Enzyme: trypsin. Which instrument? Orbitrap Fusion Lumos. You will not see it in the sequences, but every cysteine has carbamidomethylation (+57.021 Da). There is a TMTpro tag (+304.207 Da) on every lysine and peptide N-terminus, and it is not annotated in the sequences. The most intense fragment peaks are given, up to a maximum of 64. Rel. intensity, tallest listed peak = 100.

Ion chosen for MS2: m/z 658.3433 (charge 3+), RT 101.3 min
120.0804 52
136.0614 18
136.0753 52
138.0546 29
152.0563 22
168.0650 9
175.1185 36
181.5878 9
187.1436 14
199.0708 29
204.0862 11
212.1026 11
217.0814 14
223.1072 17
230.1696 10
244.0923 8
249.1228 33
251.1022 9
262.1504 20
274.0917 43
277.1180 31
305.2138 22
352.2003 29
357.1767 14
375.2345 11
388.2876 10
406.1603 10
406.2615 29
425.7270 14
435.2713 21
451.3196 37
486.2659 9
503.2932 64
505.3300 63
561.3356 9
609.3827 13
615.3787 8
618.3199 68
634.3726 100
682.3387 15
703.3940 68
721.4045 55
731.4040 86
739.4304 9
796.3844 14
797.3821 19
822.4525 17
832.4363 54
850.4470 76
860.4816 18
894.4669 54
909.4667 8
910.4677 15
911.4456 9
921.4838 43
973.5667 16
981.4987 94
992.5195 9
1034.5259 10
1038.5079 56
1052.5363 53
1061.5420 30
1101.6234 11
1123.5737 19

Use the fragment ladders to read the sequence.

Precursor record: m/z 658.3433 | charge 3+ | neutral mass 1972.008 Da.

y ladder as read from the C-terminus, with water plus a proton (19.018) as the base:
y1 175.1185: +156.1007 = R
y2 262.1504: +87.0319 = S
y3 375.2345: +113.0841 = L/I
y4 503.2932: +128.0587 = Q
y5 618.3199: +115.0267 = D
y6 731.4040: +113.0841 = L/I
y7 894.4669: +163.0629 = Y
y8 981.4987: +87.0318 = S
y9 1052.5363: +71.0376 = A
y10 1123.5737: +71.0374 = A
Last y -> MH+ (whole peptide): 849.44 = unidentified residues

In the b series, reading runs from the N-terminus and begins at a proton (1.007):
b1 406.2615: +405.2542 = T with the terminal +304.21
b2 505.3300: +99.0685 = V
b3 634.3726: +129.0426 = E
b4 721.4045: +87.0319 = S
b5 850.4470: +129.0425 = E
b6 921.4838: +71.0368 = A
b7 992.5195: +71.0357 = A

Sequence matched: TVESEAASYLDQISR (theoretical mass 1972.007 Da). The steps do not tell L from I, so the letters chosen there are not shown by the ladders.

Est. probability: 0.99
Fragment ions:
175.1185,y1
262.1504,y2
375.2345,y3
503.2932,y4
618.3199,y5
731.4040,y6
894.4669,y7
981.4987,y8
1052.5363,y9
1123.5737,y10
406.2615,b1
505.3300,b2
634.3726,b3
721.4045,b4
850.4470,b5
921.4838,b6
992.5195,b7
486.2659,y4-17
1034.5259,y9-18
703.3940,b4-18
832.4363,b5-18
1061.5420,b8-18
822.4525,a5
199.0708,internal ES-18
217.0814,internal ES
223.1072,internal SY-28
244.0923,internal DQ
251.1022,internal SY
357.1767,internal LDQ
136.0753,imm Y
305.2138,intact tag